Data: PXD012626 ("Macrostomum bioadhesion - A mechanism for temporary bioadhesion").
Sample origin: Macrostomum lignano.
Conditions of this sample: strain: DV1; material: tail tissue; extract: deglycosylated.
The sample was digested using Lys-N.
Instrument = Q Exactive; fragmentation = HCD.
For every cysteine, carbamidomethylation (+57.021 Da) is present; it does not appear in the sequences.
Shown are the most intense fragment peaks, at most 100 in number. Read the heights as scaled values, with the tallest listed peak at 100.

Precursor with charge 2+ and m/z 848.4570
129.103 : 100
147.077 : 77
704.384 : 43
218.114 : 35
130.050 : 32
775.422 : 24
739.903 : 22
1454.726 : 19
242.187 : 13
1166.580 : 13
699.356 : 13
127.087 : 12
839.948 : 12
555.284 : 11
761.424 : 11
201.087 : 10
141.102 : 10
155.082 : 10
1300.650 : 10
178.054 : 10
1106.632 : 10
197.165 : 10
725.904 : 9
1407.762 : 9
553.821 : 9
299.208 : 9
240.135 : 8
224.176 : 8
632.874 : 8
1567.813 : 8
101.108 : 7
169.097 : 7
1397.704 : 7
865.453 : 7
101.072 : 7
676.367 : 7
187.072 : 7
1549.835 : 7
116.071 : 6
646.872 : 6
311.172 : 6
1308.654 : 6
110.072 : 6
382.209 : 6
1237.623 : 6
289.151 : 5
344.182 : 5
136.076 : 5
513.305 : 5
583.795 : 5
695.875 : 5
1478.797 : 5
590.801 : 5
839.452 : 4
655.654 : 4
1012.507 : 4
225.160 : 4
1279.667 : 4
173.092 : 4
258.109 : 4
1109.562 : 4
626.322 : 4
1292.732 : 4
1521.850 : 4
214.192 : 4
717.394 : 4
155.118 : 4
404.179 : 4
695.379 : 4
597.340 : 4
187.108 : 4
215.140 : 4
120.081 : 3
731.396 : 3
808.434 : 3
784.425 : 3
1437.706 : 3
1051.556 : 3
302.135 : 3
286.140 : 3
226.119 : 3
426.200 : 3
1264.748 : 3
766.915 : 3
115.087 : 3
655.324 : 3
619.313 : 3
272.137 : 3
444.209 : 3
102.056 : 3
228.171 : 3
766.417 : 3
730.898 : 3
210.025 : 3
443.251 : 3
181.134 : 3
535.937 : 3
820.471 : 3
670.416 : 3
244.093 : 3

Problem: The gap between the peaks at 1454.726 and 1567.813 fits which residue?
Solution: For a gap of 113.087, the match is leucine or isoleucine (L/I), with residue mass 113.084.

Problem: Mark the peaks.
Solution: 147.077 (y1+) | 218.114 (y2+) | 289.151 (y3+) | 404.179 (y4+) | 1300.650 (y12+) | 1397.704 (y13+) | 699.356 (y13++) | 1454.726 (y14+) | 1567.813 (y15+) | 242.187 (b2+) | 299.208 (b3+) | 1106.632 (b10+) | 553.821 (b10++) | 597.340 (b11++) | 1292.732 (b12+) | 646.872 (b12++) | 1407.762 (b13+) | 704.384 (b13++) | 1478.797 (b14+) | 739.903 (b14++) | 1549.835 (b15+) | 775.422 (b15++) | 130.050 (y1-NH3+) | 201.087 (y2-NH3+) | 1437.706 (y14-NH3+) | 224.176 (b2-H2O+) | 225.160 (b2-NH3+) | 695.379 (b13-H2O++) | 695.875 (b13-NH3++) | 730.898 (b14-H2O++) | 731.396 (b14-NH3++) | 766.417 (b15-H2O++) | 766.915 (b15-NH3++) | 101.108 (a1+) | 214.192 (a2+) | 1521.850 (a15+) | 839.452 (precursor-H2O++) | 839.948 (precursor-NH3++) | 127.087 (int(GP-CO)) | 155.082 (int(GP)) | 169.097 (int(SV-H2O)) | 187.072 (int(DA)) | 187.108 (int(SV)) | 258.109 (int(DAA)) | 286.140 (int(VDA)) | 302.135 (int(DSV)) | 101.072 (Q immonium)

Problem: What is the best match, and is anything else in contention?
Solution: KLGPPTQRLDSVDAAQ
Confidence: firm, 99%

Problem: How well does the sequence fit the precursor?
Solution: The calculated value is m/z 848.4549, and the resulting error is +2.5 ppm.

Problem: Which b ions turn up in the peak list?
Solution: b2, b3, b10, b11, b12, b13, b14 and b15.

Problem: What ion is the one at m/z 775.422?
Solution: Peak at m/z 775.422, assigned b15++: the first 15 residues (KLGPPTQRLDSVDAA), charge 2+.